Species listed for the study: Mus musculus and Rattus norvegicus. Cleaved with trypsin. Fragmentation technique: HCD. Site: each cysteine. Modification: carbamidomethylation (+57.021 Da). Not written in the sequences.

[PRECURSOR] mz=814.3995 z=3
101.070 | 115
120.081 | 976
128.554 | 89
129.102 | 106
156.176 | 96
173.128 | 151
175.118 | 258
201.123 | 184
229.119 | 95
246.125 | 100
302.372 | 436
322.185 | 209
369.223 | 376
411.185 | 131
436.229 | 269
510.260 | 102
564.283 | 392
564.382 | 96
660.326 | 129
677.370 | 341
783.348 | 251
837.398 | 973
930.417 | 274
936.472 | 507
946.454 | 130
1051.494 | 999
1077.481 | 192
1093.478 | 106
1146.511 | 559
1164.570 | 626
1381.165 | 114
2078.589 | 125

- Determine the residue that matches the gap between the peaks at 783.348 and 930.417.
  Observed 147.069, residue mass 147.068, matched to phenylalanine (F).

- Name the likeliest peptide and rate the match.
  {"APSPEVSDFFSILDVCLQNFR": "high"}

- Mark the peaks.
  * 175.118 = y1
* 322.185 = y2
* 436.229 = y3
* 564.283 = y4
* 677.370 = y5
* 837.398 = y6
* 936.472 = y7
* 1051.494 = y8
* 1164.570 = y9
* 783.348 = b8
* 930.417 = b9
* 1077.481 = b10
* 1146.511 = b11-18
* 173.128 = int(SI-28)
* 201.123 = int(SI)
* 229.119 = int(EV)
* 411.185 = int(PSPE)
* 510.260 = int(PSPEV)
* 101.070 = immonium Q
* 120.081 = immonium F

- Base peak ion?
  m/z 1051.494 is assigned as y8, that is, the last 8 residues (DVCLQNFR), charge 1+.

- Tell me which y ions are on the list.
  y1, y2, y3, y4, y5, y6, y7, y8 and y9.